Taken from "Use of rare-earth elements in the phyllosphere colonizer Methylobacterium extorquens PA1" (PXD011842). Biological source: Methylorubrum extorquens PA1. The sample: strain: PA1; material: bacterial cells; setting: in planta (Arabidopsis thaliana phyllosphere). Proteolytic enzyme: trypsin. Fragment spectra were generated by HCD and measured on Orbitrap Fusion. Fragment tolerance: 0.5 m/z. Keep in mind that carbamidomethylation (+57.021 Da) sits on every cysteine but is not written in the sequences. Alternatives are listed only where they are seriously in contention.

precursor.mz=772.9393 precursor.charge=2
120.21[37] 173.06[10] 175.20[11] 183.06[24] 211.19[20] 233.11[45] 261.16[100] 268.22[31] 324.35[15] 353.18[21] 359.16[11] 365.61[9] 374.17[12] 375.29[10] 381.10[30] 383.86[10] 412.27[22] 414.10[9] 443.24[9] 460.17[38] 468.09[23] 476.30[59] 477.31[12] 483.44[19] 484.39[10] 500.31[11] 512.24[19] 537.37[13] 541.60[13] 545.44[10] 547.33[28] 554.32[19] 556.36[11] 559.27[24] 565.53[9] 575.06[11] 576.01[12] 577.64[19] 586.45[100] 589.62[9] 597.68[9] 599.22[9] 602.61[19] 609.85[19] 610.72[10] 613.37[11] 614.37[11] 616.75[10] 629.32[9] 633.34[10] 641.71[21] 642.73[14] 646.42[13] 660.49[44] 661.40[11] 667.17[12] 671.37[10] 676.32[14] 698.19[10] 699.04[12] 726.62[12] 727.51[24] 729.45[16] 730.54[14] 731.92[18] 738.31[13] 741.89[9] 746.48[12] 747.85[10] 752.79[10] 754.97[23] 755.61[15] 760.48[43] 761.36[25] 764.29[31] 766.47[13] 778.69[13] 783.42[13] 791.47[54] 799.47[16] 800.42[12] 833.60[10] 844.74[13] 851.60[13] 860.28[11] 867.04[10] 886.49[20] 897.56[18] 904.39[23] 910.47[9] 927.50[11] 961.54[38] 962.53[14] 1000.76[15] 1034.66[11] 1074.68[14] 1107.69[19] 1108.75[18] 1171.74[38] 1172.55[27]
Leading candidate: FLLPLGLMLAPGM(+15.99)R
Est. probability: 0.98
Runners-up: -
PTMs: oxidation on M13 | Molecular formula: C72H121N17O16S2 | Mass error: +1.4 ppm | Share of listed intensity explained: 33% | Backbone bonds with an ion: 9 of 13 | From protein: Invasion-associated locus B family protein (BK022_24090, A0A1S1P127) | Location: 133-146 | Measured neutral mass: 1543.864 Da
Assigned peaks: y1+ = 175.20; y4+ = 476.30; y5+ = 547.33; y6+ = 660.49; y7+ = 791.47; y9+ = 961.54; y10+ = 1074.68; y11+ = 1171.74; y11++ = 586.45; b2+ = 261.16; b3+ = 374.17; a2+ = 233.11; p-H2O++ = 764.29; y4+ M+1 = 477.31; y6+ M+1 = 661.40; y9+ M+1 = 962.53; y11+ M+1 = 1172.55